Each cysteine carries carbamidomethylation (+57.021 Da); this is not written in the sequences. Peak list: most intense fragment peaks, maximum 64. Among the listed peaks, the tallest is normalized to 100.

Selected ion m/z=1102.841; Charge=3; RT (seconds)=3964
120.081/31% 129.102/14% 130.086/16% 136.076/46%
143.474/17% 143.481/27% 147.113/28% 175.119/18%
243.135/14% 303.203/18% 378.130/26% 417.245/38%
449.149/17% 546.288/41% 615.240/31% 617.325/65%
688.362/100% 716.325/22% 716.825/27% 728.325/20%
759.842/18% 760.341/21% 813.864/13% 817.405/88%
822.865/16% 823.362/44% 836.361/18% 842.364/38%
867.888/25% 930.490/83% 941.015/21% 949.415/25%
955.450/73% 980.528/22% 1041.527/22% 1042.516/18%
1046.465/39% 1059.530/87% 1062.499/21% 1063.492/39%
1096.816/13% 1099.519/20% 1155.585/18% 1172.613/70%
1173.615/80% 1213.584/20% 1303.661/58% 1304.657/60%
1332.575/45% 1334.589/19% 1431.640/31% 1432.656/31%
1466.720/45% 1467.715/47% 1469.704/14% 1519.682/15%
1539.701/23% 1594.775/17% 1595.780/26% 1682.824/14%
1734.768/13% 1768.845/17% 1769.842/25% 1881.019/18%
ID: none found
Neutral mass: 3305.501 Da

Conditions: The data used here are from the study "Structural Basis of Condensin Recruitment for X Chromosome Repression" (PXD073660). Species sampled: Caenorhabditis elegans. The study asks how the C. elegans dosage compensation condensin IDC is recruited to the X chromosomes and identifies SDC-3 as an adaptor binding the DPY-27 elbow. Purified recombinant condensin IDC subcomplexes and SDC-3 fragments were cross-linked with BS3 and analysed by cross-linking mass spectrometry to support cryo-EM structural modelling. The sample: treatment: BS3 cross-linking; dose: 0.5 mM BS3; extract: in-gel trypsin digest of cross-linked bands. Digested with trypsin. The mass spectrometer used for acquisition was Orbitrap Ascend.